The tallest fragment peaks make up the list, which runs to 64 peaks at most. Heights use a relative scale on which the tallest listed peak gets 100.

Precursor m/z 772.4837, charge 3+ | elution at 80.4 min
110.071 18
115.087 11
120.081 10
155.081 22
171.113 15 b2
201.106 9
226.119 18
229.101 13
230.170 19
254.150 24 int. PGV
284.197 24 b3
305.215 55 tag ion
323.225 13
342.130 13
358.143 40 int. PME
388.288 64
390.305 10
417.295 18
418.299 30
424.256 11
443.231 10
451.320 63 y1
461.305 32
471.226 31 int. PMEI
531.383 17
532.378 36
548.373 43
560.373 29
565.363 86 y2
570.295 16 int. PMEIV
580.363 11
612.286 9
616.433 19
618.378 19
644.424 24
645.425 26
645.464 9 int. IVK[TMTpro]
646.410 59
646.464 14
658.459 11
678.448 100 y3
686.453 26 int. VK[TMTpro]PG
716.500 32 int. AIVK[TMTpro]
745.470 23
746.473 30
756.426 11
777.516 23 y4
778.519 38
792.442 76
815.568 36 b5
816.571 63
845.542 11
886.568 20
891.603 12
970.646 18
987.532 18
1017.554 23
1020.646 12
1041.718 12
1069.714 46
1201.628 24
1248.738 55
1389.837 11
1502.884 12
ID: VAIVK[TMTpro]PGVPMEIVLNK[TMTpro], probable, 90%
Modifications: a TMTpro tag on K5 and a TMTpro tag on K16; Formula: C95[13C]14H189N21[15N]4O26S; Calculated mass: 2314.4307 Da; Explained intensity: 33%; Bond coverage: 7 of 15; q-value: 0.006; Protein: Hypoxia up-regulated protein 1 (Hyou1, Q63617); Taxon: Rattus norvegicus; Observed mass: 2314.429 Da; Order not fixed by the main ion series: V1-A2, V4-K5, P6-I12

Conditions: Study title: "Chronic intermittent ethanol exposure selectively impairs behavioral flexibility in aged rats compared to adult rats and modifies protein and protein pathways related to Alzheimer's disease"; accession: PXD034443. Organism(s): Rattus norvegicus. Recorded for this sample: material: hippocampus; time: young adult (8 weeks old at start); tmt mix: ethanol gavage and water gavage rats; fraction: 15. The peptides come from proteins digested with trypsin. Acquisition was done on Q Exactive HF.